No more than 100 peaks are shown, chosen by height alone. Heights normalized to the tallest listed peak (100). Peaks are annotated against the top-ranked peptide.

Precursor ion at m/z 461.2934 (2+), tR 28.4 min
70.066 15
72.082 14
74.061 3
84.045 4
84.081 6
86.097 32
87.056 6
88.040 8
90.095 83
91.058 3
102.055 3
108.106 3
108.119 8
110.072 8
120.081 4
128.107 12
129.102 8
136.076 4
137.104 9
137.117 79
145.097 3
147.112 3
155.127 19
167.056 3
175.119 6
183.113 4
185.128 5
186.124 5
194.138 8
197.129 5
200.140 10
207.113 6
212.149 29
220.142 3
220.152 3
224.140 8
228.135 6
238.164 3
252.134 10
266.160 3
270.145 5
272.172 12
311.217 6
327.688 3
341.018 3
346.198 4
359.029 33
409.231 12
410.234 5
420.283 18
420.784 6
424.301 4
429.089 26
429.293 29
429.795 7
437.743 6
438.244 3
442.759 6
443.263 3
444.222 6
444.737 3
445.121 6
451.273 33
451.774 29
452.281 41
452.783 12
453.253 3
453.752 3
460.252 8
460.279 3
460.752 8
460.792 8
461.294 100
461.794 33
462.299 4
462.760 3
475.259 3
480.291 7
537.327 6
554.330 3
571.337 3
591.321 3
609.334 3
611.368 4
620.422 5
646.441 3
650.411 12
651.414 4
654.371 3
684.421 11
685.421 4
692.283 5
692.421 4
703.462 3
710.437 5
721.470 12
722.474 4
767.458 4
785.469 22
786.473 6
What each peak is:
  72.082 imm. V
  74.061 imm. T
  86.097 imm. L/I
  137.117 y1-H2O
  155.127 y1
  194.138 y2-H2O
  212.149 y2
  220.152 b2-H2O
  238.164 b2
  311.217 y3
  424.301 y4
  429.293 p-CH4SO 2+
  429.795 p-CH4SO 2+ M+1
  461.294 p 2+
  461.794 p 2+ M+1
  462.299 p 2+ M+2
  475.259 int TLM[Oxidation]L
  571.337 y5
  611.368 b5
  620.422 y6-CH4SO
  646.441 b6-CH4SO
  684.421 y6
  685.421 y6 M+1
  692.421 b6-H2O
  703.462 b7-CH4SO
  710.437 b6
  721.470 y7-CH4SO
  722.474 y7-CH4SO M+1
  767.458 b7
  785.469 y7
  786.473 y7 M+1
What it could be:
- K[Label:13C(6)15N(2)]TLM[Oxidation]LVGK[Label:13C(6)15N(2)] | 99%
Molecular formula: C28[13C]12H76N6[15N]4O11S
Intensity explained: 43%
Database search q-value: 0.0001
Organism: Drosophila melanogaster
Measured neutral mass: 920.572 Da
Residues the ladder does not order: none

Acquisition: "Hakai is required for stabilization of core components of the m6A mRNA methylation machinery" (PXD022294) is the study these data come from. organism=Drosophila melanogaster. Sample details: strain: S2R+; material: cells; silac mix: Hakai knockdown (heavy) vs lacZ control knockdown (light), forward. Enzyme used for proteolysis: trypsin. Tandem mass spectra were obtained on Q Exactive Plus by means of HCD fragmentation.